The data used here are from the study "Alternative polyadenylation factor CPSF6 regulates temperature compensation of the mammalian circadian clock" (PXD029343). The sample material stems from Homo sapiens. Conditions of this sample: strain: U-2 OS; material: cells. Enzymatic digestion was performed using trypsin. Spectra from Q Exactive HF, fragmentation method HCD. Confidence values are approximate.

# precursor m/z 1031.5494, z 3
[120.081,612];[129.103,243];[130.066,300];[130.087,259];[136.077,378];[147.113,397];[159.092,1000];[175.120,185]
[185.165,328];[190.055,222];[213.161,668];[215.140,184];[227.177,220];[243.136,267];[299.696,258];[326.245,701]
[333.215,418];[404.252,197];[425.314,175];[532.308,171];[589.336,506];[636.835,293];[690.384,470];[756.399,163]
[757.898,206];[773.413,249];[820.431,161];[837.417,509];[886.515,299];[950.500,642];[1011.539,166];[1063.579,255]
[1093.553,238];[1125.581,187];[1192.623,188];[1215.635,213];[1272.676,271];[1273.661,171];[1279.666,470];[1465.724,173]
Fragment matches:
- immonium F, 120.081
- y1-H2O, 129.103
- y1-NH3, 130.087
- y1, 147.113
- immonium W, 159.092
- a2, 185.165
- b2, 213.161
- internal LE-CO, 215.140
- internal LL, 227.177
- internal LE, 243.136
- b3, 326.245
- y3, 333.215
- y4, 404.252
- b4, 425.314
- y6, 532.308
- y7, 589.336
- y8, 690.384
- y9-CH4SO, 773.413
- y9, 837.417
- y10, 950.500
- b9, 1011.539
- y11, 1063.579
- b10, 1125.581
- y12, 1192.623
- b11, 1272.676
- y13, 1279.666
- y14, 1465.724
Match: VLLVSDQQQNFLELWSEILM[+15.9949]TGGAASVK
P(correct): 99%
Could also be: none
Modified residues: oxidation on M20; Share of listed intensity explained: 76%; Cleavages seen: 18 of 27; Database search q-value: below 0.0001; From protein: TP53-binding protein 1 (TP53BP1, Q12888); Protein positions: 1874-1901; Neutral mass: 3091.626 Da